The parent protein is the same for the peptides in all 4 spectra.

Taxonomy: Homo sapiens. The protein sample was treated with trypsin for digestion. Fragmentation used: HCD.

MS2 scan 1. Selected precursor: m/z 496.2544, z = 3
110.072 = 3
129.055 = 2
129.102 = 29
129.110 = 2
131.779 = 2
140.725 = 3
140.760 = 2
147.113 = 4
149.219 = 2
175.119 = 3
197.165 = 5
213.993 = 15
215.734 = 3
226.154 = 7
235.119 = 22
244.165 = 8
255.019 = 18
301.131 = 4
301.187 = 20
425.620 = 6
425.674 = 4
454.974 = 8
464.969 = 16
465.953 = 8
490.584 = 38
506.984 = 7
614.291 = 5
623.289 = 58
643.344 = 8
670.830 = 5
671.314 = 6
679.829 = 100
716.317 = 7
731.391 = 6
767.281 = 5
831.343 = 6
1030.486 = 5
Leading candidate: KLSRDEDDNLGPK, near certain
Peak annotations: 129.102 y1-H2O, 147.113 y1, 226.154 y2-H2O, 244.165 y2, 301.187 y3, 490.584 p-NH3 3+, 614.291 y11-H2O 2+, 623.289 y11 2+, 643.344 y6, 670.830 b12 2+, 671.314 y12-NH3 2+, 679.829 y12 2+

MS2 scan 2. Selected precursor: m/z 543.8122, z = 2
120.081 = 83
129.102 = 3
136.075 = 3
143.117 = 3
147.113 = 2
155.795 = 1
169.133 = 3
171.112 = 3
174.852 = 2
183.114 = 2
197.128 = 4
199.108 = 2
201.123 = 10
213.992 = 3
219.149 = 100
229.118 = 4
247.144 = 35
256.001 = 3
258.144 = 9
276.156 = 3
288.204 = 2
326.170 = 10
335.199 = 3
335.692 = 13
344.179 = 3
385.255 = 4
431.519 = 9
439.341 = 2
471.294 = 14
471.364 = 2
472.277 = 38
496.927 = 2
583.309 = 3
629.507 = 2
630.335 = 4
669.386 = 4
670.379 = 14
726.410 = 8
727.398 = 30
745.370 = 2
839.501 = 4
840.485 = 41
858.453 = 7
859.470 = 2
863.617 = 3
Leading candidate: FVLGPTPVQ[Deamidated]K, near certain
Peak annotations: 120.081 imm. F, 129.102 y1-H2O, 143.117 int(LG-CO), 147.113 y1, 169.133 int(PV-CO), 171.112 int(LG), 197.128 int(PV), 199.108 int(PT), 201.123 int(VQ[Deamidated]-CO), 219.149 a2, 229.118 int(VQ[Deamidated]), 247.144 b2, 258.144 y2-H2O, 276.156 y2, 326.170 int(PVQ[Deamidated]), 335.692 y6 2+, 472.277 y4, 670.379 y6, 727.398 y7, 840.485 y8

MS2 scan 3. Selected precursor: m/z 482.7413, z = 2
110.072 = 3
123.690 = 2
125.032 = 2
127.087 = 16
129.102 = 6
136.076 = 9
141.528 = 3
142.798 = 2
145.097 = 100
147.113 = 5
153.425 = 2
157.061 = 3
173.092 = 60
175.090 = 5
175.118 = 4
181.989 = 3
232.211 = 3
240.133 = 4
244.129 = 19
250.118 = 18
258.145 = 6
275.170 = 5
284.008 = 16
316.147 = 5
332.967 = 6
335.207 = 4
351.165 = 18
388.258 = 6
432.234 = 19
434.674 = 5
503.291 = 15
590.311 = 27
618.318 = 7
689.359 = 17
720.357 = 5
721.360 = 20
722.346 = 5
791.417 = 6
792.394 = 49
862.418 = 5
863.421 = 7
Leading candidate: TAAMSN[Deamidated]LQK, near certain
Peak annotations: 129.102 y1-H2O, 145.097 a2, 147.113 y1, 173.092 b2, 244.129 b3, 258.145 y2-NH3, 275.170 y2, 316.147 int(SN[Deamidated]L), 388.258 y3, 503.291 y4, 590.311 y5, 721.360 y6, 792.394 y7, 863.421 y8

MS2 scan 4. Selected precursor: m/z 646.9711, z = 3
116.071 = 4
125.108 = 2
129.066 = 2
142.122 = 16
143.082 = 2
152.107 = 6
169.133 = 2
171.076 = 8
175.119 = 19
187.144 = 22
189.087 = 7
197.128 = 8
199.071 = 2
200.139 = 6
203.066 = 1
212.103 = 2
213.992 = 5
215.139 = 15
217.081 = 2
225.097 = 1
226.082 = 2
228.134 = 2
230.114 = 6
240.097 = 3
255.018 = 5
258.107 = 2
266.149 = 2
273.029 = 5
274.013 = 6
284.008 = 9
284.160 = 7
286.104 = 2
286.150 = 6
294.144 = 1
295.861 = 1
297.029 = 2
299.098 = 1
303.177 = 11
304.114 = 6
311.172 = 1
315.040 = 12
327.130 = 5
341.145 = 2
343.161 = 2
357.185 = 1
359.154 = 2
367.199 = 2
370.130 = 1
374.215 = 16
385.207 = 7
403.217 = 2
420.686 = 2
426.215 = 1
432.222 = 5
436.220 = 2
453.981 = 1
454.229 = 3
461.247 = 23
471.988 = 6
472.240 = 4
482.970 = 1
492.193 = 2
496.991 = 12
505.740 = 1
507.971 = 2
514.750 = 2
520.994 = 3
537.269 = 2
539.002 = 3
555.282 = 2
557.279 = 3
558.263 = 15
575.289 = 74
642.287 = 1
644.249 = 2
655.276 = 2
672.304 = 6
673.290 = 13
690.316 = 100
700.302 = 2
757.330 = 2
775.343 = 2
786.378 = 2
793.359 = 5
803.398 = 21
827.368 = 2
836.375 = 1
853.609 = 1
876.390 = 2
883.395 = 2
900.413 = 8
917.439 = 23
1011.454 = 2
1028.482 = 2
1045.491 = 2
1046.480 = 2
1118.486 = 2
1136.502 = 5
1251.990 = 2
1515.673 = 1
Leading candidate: LTSTSTSDTQNIN[Deamidated]NSAQR, near certain
Peak annotations: 171.076 int(TS-H2O), 175.119 y1, 187.144 a2, 189.087 int(TS), 197.128 b2-H2O, 199.071 int(DT-H2O), 200.139 int(NI-CO), 203.066 int(SD), 212.103 int(TQ-H2O), 215.139 b2, 217.081 int(DT), 228.134 int(NI), 230.114 int(TQ), 284.160 b3-H2O, 286.104 int(TSD-H2O), 286.150 y2-NH3, 303.177 y2, 304.114 int(TSD), 343.161 int(NIN[Deamidated]), 357.185 y3-NH3, 374.215 y3, 385.207 b4-H2O, 403.217 b4, 461.247 y4, 472.240 b5-H2O, 557.279 y5-H2O, 558.263 y5-NH3, 575.289 y5, 672.304 y6-H2O, 673.290 y6-NH3, 690.316 y6, 775.343 b8-H2O, 786.378 y7-NH3, 793.359 b8, 803.398 y7, 876.390 b9-H2O, 900.413 y8-NH3, 917.439 y8, 1028.482 y9-NH3, 1045.491 y9, 1118.486 b11-H2O, 1136.502 b11

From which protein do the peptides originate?
Fibroblast growth factor receptor substrate 2 (FRS2, Q8WU20).

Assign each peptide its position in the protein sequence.
FVLGPTPVQK (251-260), LTSTSTSDTQNINNSAQR (325-342), KLSRDEDDNLGPK (363-375), TAAMSNLQK (479-487).

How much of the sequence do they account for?
50 of 508 residues, which is 10%.